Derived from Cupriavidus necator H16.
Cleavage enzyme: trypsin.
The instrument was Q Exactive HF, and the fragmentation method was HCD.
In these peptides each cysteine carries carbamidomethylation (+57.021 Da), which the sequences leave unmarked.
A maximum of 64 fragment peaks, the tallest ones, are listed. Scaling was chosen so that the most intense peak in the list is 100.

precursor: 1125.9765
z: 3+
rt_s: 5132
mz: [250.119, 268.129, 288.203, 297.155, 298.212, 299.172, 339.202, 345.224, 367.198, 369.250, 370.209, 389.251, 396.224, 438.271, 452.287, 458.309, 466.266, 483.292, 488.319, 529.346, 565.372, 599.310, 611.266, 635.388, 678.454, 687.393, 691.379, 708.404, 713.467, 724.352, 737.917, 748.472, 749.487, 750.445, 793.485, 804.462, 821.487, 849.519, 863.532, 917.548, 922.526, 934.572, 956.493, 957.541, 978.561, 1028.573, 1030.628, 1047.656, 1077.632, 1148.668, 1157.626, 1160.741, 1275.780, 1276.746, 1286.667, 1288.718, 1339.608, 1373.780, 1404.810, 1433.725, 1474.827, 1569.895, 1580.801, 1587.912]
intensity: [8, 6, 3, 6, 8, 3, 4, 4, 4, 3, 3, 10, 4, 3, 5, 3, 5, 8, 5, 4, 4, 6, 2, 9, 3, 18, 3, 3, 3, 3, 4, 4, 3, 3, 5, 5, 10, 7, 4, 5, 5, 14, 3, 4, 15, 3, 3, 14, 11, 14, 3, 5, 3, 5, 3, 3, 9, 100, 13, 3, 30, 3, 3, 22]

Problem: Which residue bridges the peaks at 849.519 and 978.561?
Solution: A residue mass of 129.043, that of glutamate (E), matches the observed gap of 129.042.

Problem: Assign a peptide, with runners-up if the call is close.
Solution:
1. ALLANPQLLILDEPTSVLTPQAVETLFVTLR (confidence 0.99)

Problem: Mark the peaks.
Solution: [(288.203, "y2"), (297.155, "internal PQA"), (298.212, "b3"), (299.172, "internal LAN"), (339.202, "internal PQL"), (369.250, "b4"), (389.251, "y3"), (396.224, "internal LANP"), (452.287, "internal PQLL"), (466.266, "b5-NH3"), (483.292, "b5"), (488.319, "y4"), (565.372, "internal PQLLI"), (635.388, "y5"), (678.454, "internal PQLLIL"), (687.393, "y12 2+"), (691.379, "b7-NH3"), (708.404, "b7"), (737.917, "y13 2+"), (748.472, "y6"), (804.462, "b8-NH3"), (821.487, "b8"), (849.519, "y7"), (917.548, "b9-NH3"), (934.572, "b9"), (978.561, "y8"), (1030.628, "b10-NH3"), (1047.656, "b10"), (1077.632, "y9"), (1148.668, "y10"), (1160.741, "b11"), (1373.780, "y12"), (1404.810, "b13"), (1474.827, "y13"), (1569.895, "y14-H2O"), (1587.912, "y14")]

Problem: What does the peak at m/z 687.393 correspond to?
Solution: That's y12 2+ at m/z 687.393, in other words the last 12 residues (PQAVETLFVTLR), charge 2+.

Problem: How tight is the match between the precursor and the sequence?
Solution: Using the theoretical m/z of 1125.9761, one obtains an error of +0.3 ppm.

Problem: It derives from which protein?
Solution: ABC transporter ATP-binding protein (H16_A0938, Q0KD37), residues 156 to 186.